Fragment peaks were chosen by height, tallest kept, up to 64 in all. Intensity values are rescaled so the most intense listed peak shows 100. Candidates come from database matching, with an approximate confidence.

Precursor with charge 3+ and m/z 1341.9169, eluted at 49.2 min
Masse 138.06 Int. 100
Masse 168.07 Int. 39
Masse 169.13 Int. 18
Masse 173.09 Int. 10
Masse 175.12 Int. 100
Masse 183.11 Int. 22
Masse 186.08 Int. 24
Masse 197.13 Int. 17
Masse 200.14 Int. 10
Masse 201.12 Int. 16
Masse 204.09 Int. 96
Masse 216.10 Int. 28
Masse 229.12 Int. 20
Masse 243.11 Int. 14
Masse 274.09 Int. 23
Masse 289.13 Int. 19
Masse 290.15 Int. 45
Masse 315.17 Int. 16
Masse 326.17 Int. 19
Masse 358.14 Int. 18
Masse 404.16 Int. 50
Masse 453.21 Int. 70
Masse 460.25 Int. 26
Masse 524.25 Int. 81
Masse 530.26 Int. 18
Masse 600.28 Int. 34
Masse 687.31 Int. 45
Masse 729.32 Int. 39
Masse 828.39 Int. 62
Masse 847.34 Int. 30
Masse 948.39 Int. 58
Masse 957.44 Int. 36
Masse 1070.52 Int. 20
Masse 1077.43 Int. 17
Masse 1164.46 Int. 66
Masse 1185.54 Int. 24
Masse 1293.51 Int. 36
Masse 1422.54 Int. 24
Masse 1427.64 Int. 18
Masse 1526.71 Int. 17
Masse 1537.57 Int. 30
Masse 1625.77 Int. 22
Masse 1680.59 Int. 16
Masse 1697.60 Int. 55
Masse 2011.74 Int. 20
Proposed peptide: KC[Carbamidomethyl]DPVEVELDNQVVTASQSNIC[Carbamidomethyl]DEESETC[Carbamidomethyl]YAYDR 99%
Mods: carbamidomethylation on C2, carbamidomethylation on C22 and carbamidomethylation on C29
Elemental formula: C164H255N45O67S3
Calculated monoisotopic mass: 4022.7092 Da
Explained intensity: 79%
Bond coverage: 25 of 33
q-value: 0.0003
Neutral mass: 4022.729 Da
Order not fixed by the main ion series: K1-C2, P4-V5, N11-Q12, T15-Q18, S19-I21
Ion assignments:
175.12 → y(1)
290.15 → y(2)
453.21 → y(3)
524.25 → y(4)
687.31 → y(5)
847.34 → y(6)
948.39 → y(7)
1077.43 → y(8)
1164.46 → y(9)
1293.51 → y(10)
1422.54 → y(11)
1537.57 → y(12)
1697.60 → y(13)
2011.74 → y(16)
289.13 → b(2)
404.16 → b(3)
600.28 → b(5)
729.32 → b(6)
828.39 → b(7)
957.44 → b(8)
1070.52 → b(9)
1185.54 → b(10)
1427.64 → b(12)
1526.71 → b(13)
1625.77 → b(14)
1680.59 → y(13)-NH3
169.13 → internal-PV-CO
173.09 → internal-TA
183.11 → internal-VT-H2O
197.13 → internal-PV
201.12 → internal-VT
216.10 → internal-SQ
229.12 → internal-VE
243.11 → internal-NQ
315.17 → internal-SNI
326.17 → internal-PVE
358.14 → internal-DNQ

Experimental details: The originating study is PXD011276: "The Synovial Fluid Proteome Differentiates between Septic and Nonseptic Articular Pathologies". Sample origin: Equus caballus. Recorded for this sample: material: synovial fluid; health: healthy; collection: post mortem, abattoir; extract: ProteoMiner low-abundance protein enrichment, on-bead tryptic digest. Proteolytic enzyme: trypsin. The experiment used Q Exactive as its mass spectrometer.